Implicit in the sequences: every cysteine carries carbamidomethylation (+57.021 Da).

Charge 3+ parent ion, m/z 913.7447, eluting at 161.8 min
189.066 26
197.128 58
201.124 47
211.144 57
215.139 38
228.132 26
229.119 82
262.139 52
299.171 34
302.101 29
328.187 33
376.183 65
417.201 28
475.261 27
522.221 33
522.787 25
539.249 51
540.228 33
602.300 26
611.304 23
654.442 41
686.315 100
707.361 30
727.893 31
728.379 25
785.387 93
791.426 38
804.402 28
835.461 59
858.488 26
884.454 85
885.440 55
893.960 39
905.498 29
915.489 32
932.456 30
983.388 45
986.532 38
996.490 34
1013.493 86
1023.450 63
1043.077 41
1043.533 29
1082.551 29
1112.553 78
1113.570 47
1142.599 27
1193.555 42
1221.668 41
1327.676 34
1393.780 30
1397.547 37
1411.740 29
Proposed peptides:
#1 DSMGDSLNYLEDGMVVEVVFYNDK, good
Modifications: none
Formula: C119H179N27O43S2
Calculated mass: 2738.2091 Da
Error: +1.1 ppm
Share of listed intensity explained: 35%
Bond coverage: 10 of 23
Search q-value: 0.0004
Residues the ladder does not order: D1-Y9, L10-G13, M14-V15, D23-K24
Labelled peaks:
y2: 262.14
EDG internal: 302.10
VVE internal: 328.19
y3: 376.18
y4-17: 522.22
y4: 539.25
y5: 686.32
y6: 785.39
y7: 884.45
b9: 983.39
y8: 1013.49
y9: 1112.55
b13: 1397.55

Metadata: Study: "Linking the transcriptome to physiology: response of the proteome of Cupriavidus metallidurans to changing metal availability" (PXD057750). The sample analysed here came from Cupriavidus metallidurans CH34. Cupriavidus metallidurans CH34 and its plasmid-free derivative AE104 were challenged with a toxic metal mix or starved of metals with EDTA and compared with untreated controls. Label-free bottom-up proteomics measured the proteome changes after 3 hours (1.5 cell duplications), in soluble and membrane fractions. Sample details: medium: Tris-buffered mineral salt medium with sodium gluconate. Protein digestion was performed with trypsin. Instrument = Orbitrap Exploris 480; fragmentation = HCD.